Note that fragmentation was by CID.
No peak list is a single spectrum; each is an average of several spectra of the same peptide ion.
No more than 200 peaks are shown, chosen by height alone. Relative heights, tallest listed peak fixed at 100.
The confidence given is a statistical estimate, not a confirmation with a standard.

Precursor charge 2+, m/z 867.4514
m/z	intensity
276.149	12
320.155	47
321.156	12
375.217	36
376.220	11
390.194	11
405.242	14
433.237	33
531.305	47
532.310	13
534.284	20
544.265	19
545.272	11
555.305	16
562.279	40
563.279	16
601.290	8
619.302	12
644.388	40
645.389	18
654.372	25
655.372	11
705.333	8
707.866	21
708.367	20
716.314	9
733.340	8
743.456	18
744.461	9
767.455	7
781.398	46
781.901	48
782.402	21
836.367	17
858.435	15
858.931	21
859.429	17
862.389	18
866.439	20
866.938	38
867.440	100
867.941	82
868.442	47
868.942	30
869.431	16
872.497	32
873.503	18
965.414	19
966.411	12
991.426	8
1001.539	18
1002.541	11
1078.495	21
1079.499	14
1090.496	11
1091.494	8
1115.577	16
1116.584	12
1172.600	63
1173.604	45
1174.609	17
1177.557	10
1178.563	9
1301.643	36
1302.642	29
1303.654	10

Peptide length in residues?
A total of 16 residues.

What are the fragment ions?
276.149: y2 +EK, 375.217: y3 +V, 531.305: y5 +GV, 644.388: y6 +L, 743.456: y7 +V, 872.497: y8 +E, 1001.539: y9 +E, 1115.577: y10 +N, 1172.600: y11 +G, 1301.643: y12 +E, 707.866: y13(2+) +L, 781.398: y14(2+) +F, 320.155: b3 +TAF, 433.237: b4 +L, 562.279: b5 +E, 619.302: b6 +G, 733.340: b7 +N, 862.389: b8 +E, 991.426: b9 +E, 1090.496: b10 +V, 544.265: b5-18, 601.290: b6-18, 716.314: b7-17, 405.242: a4, 534.284: a5, 858.435: precursor-18(2+), 858.931: precursor-17(2+), 867.440: precursor(2+), 390.194: internal-FLE, 321.156: b3 iso1, 376.220: y3 iso1, 532.310: y5 iso1, 545.272: b5-18 iso1, 563.279: b5 iso1, 645.389: y6 iso1, 708.367: y13(2+) iso1, 744.461: y7 iso1, 781.901: y14(2+) iso1, 782.402: y14(2+) iso2, 859.429: precursor-17(2+) iso1, 867.941: precursor(2+) iso1, 868.442: precursor(2+) iso2, 868.942: precursor(2+) iso3, 873.503: y8 iso1, 1002.541: y9 iso1, 1091.494: b10 iso1, 1116.584: y10 iso1, 1173.604: y11 iso1, 1174.609: y11 iso2, 1302.642: y12 iso1, 1303.654: y12 iso2

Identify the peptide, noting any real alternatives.
* TAFLEGNEEVLGVVEK - near certain, 99%

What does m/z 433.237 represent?
m/z 433.237 represents b4, namely the first 4 residues (TAFL), charge 1+.

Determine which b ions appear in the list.
b3, b4, b5, b6, b7, b8, b9 and b10.

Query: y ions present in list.
y2, y3, y5, y6, y7, y8, y9, y10, y11, y12, y13 and y14.